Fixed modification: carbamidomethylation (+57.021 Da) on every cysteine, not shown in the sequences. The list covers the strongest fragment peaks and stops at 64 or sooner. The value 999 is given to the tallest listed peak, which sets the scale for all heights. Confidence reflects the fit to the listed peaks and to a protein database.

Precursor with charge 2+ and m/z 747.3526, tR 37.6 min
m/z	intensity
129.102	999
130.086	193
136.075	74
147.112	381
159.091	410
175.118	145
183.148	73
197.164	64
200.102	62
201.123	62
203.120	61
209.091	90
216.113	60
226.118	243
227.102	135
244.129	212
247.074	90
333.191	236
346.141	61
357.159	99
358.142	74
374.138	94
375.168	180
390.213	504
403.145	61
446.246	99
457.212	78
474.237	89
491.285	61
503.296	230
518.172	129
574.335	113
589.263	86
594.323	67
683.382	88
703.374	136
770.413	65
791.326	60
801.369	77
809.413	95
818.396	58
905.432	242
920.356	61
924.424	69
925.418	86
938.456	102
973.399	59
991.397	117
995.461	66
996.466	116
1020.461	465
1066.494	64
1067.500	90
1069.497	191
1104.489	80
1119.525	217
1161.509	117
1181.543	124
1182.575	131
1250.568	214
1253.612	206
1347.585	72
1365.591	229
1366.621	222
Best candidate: KDMVDSDEALGWK 0.99
Formula: C64H100N16O23S
Intensity explained: 70%
Backbone bonds with an ion: 12 of 12
Peptide ends: one end was not made by the enzyme
Annotation: y1-H2O 129.102; y3 390.213; y9 1020.461; imm. W 159.091; y1 147.112; b2-H2O 226.118; y8 905.432; y2 333.191; y4 503.296; y12 1365.591; y10 1119.525; y11 1250.568; b2 244.129; y1-NH3 130.086; b3 375.168; y6 703.374; b2-NH3 227.102; b11 1161.509; b9 991.397; y5 574.335; b3-H2O 357.159; int. DM 247.074; b4 474.237; b5 589.263; b10 1104.489; b4-NH3 457.212; y7-NH3 801.369; b3-NH3 358.142; b12 1347.585; int. SDEA 403.145; b8 920.356; int. DMV 346.141; b7 791.326; b9-H2O 973.399; y7 818.396

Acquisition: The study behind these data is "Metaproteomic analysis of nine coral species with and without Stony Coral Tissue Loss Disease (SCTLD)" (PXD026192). Recorded for this sample: organism: Dichocoenia stokesii; material: coral nubbin (tissue with skeleton). The proteins were cleaved with trypsin. Instrument of acquisition: Orbitrap Fusion Lumos.